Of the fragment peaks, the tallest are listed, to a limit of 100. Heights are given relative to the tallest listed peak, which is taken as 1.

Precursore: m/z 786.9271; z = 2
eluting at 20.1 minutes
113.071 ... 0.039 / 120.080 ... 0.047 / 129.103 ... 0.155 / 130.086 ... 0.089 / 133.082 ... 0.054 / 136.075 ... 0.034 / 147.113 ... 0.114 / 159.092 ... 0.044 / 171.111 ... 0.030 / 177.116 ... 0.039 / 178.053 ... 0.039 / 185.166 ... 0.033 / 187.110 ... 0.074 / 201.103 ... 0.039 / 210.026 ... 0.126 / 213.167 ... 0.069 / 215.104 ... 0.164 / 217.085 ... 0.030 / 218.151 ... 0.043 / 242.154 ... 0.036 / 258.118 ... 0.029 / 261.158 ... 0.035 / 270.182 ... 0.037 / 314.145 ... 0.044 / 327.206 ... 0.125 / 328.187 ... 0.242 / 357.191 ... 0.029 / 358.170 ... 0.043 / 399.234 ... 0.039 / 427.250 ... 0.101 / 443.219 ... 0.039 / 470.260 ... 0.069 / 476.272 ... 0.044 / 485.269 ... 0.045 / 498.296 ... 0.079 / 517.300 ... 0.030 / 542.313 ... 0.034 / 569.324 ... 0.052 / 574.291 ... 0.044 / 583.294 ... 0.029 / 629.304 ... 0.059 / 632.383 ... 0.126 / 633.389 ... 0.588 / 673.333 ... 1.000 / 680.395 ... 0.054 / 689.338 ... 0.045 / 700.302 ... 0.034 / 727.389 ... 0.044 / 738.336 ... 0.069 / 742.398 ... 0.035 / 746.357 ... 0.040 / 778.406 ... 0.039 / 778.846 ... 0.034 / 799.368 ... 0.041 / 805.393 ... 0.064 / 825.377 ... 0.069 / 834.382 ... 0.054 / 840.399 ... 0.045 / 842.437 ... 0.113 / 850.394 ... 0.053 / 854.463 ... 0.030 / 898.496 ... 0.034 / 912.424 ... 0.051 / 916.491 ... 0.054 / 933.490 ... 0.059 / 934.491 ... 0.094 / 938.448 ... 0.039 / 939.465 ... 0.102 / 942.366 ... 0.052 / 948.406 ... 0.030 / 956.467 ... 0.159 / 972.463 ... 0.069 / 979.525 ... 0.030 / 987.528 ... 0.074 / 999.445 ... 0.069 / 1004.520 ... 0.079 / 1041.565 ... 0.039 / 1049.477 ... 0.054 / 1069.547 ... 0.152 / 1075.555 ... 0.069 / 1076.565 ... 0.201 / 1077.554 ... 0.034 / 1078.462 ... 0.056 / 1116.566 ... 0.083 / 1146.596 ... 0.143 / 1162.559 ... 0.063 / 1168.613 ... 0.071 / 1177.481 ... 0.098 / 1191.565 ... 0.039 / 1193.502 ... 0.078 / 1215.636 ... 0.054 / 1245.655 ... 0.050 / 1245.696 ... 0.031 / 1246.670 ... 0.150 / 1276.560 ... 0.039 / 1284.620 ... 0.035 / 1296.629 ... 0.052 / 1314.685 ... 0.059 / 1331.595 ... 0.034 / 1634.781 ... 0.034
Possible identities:
- DVIVAAAKEEAESIK (0.99)
Modifications: none
Elemental formula: C68H117N17O25
Theoretical neutral mass: 1571.8407 Da
Intensity explained: 21%
Bond coverage: 9 of 14
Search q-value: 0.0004
Source protein: ATP synthase subunit b (atpF, Q6HAX5)
Position in protein: 96-110
Marked peaks: y1-18 = 129.10 | y1-17 = 130.09 | y1 = 147.11 | a2 = 187.11 | b2 = 215.10 | b3 = 328.19 | b4 = 427.25 | y4 = 476.27 | b5 = 498.30 | b6 = 569.32 | parent-17^2 = 778.41 | y7 = 805.39 | y8 = 933.49 | y9 = 1004.52 | y10 = 1075.56 | y11 = 1146.60 | y12 = 1245.66 | b13-17 = 1296.63

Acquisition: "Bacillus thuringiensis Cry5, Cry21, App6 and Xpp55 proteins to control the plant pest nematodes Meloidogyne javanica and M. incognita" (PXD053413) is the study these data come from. The sample derives from Bacillus thuringiensis. Proteins were subjected to digestion with trypsin. What were the spectra measured on? TripleTOF 6600.